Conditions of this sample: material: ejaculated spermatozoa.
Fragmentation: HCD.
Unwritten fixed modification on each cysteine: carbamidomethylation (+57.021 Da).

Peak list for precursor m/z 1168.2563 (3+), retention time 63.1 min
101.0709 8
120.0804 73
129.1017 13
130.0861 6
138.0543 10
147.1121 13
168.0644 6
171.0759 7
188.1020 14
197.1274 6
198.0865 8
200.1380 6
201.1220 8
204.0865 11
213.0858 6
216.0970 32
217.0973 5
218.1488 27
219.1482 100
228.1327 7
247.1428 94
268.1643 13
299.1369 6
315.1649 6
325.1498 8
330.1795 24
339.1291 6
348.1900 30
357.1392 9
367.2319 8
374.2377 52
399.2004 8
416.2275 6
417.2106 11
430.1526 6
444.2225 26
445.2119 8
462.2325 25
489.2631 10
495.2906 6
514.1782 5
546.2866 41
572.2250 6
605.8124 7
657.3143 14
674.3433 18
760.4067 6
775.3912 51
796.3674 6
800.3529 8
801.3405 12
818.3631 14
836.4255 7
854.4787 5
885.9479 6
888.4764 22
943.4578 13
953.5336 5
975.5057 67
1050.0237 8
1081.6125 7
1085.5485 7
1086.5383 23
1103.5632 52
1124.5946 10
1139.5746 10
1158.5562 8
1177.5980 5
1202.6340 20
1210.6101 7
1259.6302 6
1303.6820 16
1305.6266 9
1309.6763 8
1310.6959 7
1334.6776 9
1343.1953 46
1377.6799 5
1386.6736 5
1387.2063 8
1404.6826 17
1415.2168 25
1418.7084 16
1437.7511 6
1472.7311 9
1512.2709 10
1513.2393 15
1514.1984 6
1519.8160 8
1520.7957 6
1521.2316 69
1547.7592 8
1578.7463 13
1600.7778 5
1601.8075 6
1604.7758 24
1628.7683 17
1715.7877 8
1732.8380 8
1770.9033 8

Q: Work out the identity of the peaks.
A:
* 101.0709 = Imm-Q
* 120.0804 = Imm-F
* 129.1017 = y1-H2O
* 130.0861 = y1-NH3
* 147.1121 = y1
* 188.1020 = internal-TN-CO
* 197.1274 = internal-VP
* 198.0865 = internal-TN-H2O
* 200.1380 = y2-H2O
* 201.1220 = y2-NH3
* 213.0858 = internal-PD
* 216.0970 = internal-TN
* 218.1488 = y2
* 219.1482 = a2
* 228.1327 = internal-VQ
* 247.1428 = b2
* 268.1643 = internal-PVA
* 315.1649 = internal-VTN
* 330.1795 = b3-H2O
* 348.1900 = b3
* 357.1392 = internal-PDGS
* 367.2319 = internal-VPVA
* 374.2377 = y4
* 430.1526 = internal-QGED
* 444.2225 = b4-H2O
* 445.2119 = b4-NH3
* 462.2325 = b4
* 489.2631 = y5
* 495.2906 = internal-PVAVQ
* 546.2866 = y6
* 657.3143 = y7-NH3
* 674.3433 = y7
* 775.3912 = y8
* 800.3529 = b8-H2O
* 801.3405 = b8-NH3
* 818.3631 = b8
* 836.4255 = b16^2
* 885.9479 = b17^2
* 888.4764 = y9
* 943.4578 = y19-NH3^2
* 975.5057 = y10
* 1050.0237 = y21^2
* 1085.5485 = y11-H2O
* 1086.5383 = y11-NH3
* 1103.5632 = y11
* 1202.6340 = y12
* 1303.6820 = y13
* 1305.6266 = b12
* 1334.6776 = y26-NH3^2
* 1343.1953 = y26^2
* 1386.6736 = b13-H2O
* 1404.6826 = b13
* 1418.7084 = y14
* 1472.7311 = y29^2
* 1547.7592 = y15
* 1604.7758 = y16
* 1715.7877 = y17-NH3
* 1732.8380 = y17
* 1770.9033 = b17

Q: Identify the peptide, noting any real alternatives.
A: FVTNPDGSPAYRVPVAVQGEDTVQSLTQGDGVAK
How sure: 99%

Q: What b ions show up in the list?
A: b2, b3, b4, b8, b12, b13, b16 and b17.